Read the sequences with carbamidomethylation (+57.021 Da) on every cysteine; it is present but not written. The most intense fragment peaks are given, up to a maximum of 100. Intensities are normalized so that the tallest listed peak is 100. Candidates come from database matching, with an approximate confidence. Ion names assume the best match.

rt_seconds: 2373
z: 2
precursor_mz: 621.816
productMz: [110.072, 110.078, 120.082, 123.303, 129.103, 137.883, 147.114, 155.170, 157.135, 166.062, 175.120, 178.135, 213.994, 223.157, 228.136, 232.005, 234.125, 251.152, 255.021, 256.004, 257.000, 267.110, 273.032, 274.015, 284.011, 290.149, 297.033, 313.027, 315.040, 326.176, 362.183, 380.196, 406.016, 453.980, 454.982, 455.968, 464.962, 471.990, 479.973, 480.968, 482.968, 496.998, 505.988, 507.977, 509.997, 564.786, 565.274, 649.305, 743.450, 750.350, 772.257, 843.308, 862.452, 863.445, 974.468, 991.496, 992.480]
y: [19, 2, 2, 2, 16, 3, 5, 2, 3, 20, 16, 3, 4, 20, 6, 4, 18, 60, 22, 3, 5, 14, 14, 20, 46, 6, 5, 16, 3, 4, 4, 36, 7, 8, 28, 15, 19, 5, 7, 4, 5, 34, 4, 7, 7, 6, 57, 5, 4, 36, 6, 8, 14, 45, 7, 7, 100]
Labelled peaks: 175.120 is y_1 +R, 290.149 is y_2 +D, 649.305 is y_5 +VMQ[Deamidated], 750.350 is y_6 +T, 863.445 is y_7 +L, 992.480 is y_8 +E, 565.274 is y_9 2+ +H, 251.152 is b_2 +LH, 380.196 is b_3 +E, 974.468 is y_8-H2O, 362.183 is b_3-H2O, 223.157 is a_2, 267.110 is HE internal, 110.072 is imm. H
Candidate: LHELTVMQ[Deamidated]DR, secure
Modifications: deamidation on Q8
Bond coverage: 7 of 9
From protein: Kinesin-1 heavy chain (KIF5B, P33176)
Species: Homo sapiens
Precursor neutral mass: 1241.617 Da
Order not shown by the fragments: V6-Q8

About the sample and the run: The material is from Homo sapiens. The peptides result from digestion with trypsin. Tandem mass spectra were obtained by HCD.